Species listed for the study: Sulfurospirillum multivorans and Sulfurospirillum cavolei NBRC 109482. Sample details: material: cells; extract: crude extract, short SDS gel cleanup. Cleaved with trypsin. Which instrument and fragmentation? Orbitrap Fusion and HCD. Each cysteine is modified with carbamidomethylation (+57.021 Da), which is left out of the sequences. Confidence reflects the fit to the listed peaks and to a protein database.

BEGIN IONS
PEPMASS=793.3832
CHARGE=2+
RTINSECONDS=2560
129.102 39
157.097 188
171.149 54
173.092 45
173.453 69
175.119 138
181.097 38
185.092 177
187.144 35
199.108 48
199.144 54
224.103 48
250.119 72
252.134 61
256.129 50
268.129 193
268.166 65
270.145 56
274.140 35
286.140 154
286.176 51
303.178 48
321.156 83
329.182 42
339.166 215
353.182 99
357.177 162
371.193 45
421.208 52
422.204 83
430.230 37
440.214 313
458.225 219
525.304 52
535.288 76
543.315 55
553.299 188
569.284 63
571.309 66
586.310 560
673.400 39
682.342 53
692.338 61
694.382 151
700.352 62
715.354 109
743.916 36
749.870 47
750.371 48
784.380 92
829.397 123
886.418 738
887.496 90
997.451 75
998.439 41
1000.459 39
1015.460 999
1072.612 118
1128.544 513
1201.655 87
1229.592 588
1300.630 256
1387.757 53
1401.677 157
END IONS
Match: SPTATIEGNEPWQR, probability 99%
Precursor mass error: -0.9 ppm
Matched intensity: 83%
Bond coverage: 12 of 13
Source protein: Ribonuclease J (rnj, A0AA86DYG5)
Order taken from the database: P11-W12
Peak assignments:
a2	157.097
int(TA)	173.092
y1	175.119
int(PT-H2O)	181.097
b2	185.092
int(PT)	199.108
int(PTA-H2O)	252.134
int(TAT-H2O)	256.129
b3-H2O	268.129
int(PTA)	270.145
int(TAT)	274.140
b3	286.140
y2	303.178
a4	329.182
b4-H2O	339.166
b4	357.177
int(PTAT)	371.193
a5	430.230
b5-H2O	440.214
b5	458.225
a6	543.315
b6-H2O	553.299
y4-NH3	569.284
b6	571.309
y4	586.310
b7-H2O	682.342
y12-H2O²⁺	692.338
b7	700.352
y5	715.354
y13²⁺	749.870
y13²⁺+i	750.371
prec-H2O²⁺	784.380
y6	829.397
y7	886.418
y8-H2O	997.451
y8-NH3	998.439
b10	1000.459
y8	1015.460
y9	1128.544
y10	1229.592
y11	1300.630
y12	1401.677
Probable second peptide in the scan: VVSVEGKDVVQSLAR/2 at m/z 793.45, with b2 199.144, b3 286.176, y6 673.400, y8 887.496, y10 1072.612, y11 1201.655, y13 1387.757